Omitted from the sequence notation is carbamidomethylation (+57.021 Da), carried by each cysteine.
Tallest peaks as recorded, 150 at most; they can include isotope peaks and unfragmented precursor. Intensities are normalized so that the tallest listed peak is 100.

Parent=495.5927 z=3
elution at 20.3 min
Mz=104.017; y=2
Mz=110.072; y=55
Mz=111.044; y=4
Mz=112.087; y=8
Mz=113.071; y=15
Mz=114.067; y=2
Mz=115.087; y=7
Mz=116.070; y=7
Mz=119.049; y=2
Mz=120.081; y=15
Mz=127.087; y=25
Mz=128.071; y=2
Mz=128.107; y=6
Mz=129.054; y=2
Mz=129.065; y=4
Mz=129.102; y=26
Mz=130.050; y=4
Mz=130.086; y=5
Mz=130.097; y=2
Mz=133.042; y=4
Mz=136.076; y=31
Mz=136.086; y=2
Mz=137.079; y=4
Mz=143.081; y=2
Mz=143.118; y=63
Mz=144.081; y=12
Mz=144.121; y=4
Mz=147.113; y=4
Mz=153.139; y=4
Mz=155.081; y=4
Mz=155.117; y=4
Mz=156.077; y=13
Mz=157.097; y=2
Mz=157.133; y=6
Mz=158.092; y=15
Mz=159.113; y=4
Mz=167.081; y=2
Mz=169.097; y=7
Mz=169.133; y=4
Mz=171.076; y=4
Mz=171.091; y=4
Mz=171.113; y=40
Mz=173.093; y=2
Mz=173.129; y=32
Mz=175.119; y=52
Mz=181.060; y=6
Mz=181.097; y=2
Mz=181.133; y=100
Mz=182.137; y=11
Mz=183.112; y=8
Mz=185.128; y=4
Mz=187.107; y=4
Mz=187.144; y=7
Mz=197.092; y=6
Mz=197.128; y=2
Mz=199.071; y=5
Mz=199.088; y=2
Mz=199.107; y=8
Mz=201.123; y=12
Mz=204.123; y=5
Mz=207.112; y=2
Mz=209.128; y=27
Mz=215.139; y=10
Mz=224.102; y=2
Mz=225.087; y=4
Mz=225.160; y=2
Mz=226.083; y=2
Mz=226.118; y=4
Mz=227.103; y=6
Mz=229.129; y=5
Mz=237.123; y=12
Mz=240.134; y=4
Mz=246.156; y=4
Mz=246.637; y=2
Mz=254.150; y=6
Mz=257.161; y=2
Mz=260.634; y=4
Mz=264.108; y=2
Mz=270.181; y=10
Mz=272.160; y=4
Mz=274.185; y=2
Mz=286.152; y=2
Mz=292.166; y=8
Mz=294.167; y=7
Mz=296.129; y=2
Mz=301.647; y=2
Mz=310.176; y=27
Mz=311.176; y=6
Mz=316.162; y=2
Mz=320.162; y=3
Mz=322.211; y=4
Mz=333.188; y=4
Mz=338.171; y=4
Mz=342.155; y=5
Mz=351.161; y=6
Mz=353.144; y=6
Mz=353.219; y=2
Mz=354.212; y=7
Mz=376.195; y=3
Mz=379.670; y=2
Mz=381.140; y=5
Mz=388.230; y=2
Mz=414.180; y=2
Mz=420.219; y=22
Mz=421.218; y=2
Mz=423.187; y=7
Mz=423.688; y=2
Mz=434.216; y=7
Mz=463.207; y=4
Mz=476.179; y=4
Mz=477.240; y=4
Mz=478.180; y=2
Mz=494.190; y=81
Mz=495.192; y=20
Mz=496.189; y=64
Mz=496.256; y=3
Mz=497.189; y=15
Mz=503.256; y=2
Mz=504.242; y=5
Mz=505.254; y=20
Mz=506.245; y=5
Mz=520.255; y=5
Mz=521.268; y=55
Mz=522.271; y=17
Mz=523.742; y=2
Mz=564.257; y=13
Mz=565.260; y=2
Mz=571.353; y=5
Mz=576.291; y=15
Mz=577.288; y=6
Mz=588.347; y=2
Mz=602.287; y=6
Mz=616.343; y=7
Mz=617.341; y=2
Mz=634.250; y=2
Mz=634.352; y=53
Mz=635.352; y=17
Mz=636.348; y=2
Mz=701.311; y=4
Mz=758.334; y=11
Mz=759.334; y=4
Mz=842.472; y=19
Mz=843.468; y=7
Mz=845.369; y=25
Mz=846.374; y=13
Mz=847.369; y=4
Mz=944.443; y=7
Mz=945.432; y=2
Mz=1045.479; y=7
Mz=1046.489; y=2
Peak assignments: 110.072 Imm-H | 112.087 Imm-R-NH3 | 133.042 Imm-C(cam) | 143.118 a2 | 144.121 a2 isotope | 158.092 y1-NH3 | 171.113 b2 | 175.119 y1 | 254.150 AVT-H2O internal | 270.181 b3 | 272.160 AVT internal | 286.152 y2-NH3 | 342.155 y5-H2O^2+ | 351.161 y5^2+ | 379.670 y6^2+ | 414.180 y7-H2O^2+ | 423.187 y7^2+ | 423.688 y7^2+ isotope | 463.207 y3 | 564.257 y4 | 565.260 y4 isotope | 701.311 y5 | 758.334 y6 | 759.334 y6 isotope | 845.369 y7 | 846.374 y7 isotope | 944.443 y8 | 1045.479 y9 | 1046.489 y9 isotope
Candidates, best first: {"GLVAVTVSGHTCQR": "99%"}
Modifications: only the fixed ones
Chemical formula: C61H105N21O20S
Explained intensity: 25%
Cleavages seen: 10 of 13
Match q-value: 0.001
Observed mass: 1483.756 Da
Residues the ladder does not order: G1-L2, A4-V5, C12-Q13

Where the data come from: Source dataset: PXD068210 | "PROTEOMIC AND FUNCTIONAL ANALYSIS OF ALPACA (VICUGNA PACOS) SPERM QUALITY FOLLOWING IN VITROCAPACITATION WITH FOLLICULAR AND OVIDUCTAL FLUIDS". Sample origin: Vicugna pacos. Digestion enzyme: trypsin. Instrument: Q Exactive, HCD.